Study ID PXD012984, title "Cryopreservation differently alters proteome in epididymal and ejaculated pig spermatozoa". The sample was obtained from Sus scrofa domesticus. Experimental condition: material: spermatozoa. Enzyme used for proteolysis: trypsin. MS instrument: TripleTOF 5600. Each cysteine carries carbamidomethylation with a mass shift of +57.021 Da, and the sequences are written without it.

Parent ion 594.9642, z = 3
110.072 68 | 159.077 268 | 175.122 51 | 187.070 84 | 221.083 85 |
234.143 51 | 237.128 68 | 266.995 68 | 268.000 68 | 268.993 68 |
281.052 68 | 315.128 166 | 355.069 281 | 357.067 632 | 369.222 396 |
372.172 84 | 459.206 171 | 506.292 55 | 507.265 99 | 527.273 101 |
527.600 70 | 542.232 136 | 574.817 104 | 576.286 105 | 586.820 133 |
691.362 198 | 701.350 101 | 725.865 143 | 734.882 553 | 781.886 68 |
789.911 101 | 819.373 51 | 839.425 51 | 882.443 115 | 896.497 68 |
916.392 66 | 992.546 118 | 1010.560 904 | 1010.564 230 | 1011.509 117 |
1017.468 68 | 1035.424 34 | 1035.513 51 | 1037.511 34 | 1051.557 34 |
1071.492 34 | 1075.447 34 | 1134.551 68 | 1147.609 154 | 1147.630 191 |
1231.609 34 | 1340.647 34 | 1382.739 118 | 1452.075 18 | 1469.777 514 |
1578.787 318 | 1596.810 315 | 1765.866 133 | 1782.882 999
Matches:
  DAQSSFHPERPISPSK, fairly high
PTMs: none
Formula: C77H119N23O26
Monoisotopic mass: 1781.8697 Da
Mass error: +0.6 ppm
Bond coverage: 6 of 15
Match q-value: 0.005
Neutral mass: 1781.871 Da
Residues the ladder does not order: D1-A2, S5-F6, P8-P14, S15-K16
Annotation: {"imm. H": 110.072, "a2": 159.077, "b2": 187.070, "y2": 234.143, "b3": 315.128, "y12²⁺": 691.362, "y13-H2O²⁺": 725.865, "y13²⁺": 734.882, "y14-H2O²⁺": 789.911, "y8-NH3": 896.497, "y9-H2O": 992.546, "y9": 1010.564, "y10": 1147.630, "y14-H2O": 1578.787, "y14": 1596.810, "prec": 1782.882}